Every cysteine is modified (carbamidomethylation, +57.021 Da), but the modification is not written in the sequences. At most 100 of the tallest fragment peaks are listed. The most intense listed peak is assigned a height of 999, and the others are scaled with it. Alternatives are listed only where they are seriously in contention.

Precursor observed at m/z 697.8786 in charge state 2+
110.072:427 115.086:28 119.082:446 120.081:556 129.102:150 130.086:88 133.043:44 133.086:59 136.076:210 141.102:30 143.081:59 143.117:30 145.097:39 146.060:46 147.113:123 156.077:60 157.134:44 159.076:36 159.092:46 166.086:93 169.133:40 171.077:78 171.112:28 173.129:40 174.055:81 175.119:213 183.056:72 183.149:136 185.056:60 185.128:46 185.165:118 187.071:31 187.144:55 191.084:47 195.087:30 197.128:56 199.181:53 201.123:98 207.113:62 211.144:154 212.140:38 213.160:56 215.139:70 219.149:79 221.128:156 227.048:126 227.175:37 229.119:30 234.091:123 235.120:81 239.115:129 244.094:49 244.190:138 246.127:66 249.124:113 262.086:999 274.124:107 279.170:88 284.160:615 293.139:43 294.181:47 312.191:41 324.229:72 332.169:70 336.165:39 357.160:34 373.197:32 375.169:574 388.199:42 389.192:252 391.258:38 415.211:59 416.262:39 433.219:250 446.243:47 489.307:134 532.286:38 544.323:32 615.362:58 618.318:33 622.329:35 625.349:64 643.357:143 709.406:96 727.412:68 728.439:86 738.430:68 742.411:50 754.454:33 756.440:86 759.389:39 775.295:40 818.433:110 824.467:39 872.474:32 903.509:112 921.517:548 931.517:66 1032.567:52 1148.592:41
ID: TCLVPPHTPLLF (confidence 99%)
Mods: only the fixed ones
Chemical formula: C66H103N15O16S
Error: -0.1 ppm
Explained intensity: 42%
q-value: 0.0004
Measured neutral mass: 1393.743 Da
Marked peaks: imm H (110.07), imm F (120.08), imm C(cam) (133.04), y1 (166.09), a2 (234.09), b2 (262.09), y2 (279.17), internal-VPP (294.18), internal-TPL (312.19), internal-PLL (324.23), internal-PPH (332.17), internal-PHT (336.17), b3-H2O (357.16), b3 (375.17), internal-PPHT (433.22), y4 (489.31), internal-PPHTPL (643.36), y6-H2O (709.41), y6 (727.41), y7 (824.47), y8-H2O (903.51), y8 (921.52)

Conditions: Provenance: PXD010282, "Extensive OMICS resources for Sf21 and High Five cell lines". Species listed for the study: Spodoptera frugiperda and Trichoplusia ni. Sample details: strain: Sf21; material: cells; extract: tryptic peptides, high pH reversed-phase prefractionated; method: MaxQuant Andromeda peak list, HCD FTMS. Proteins were proteolysed with trypsin. Multiply charged fragments may be listed at their singly charged m/z, since the data were charge-deconvoluted.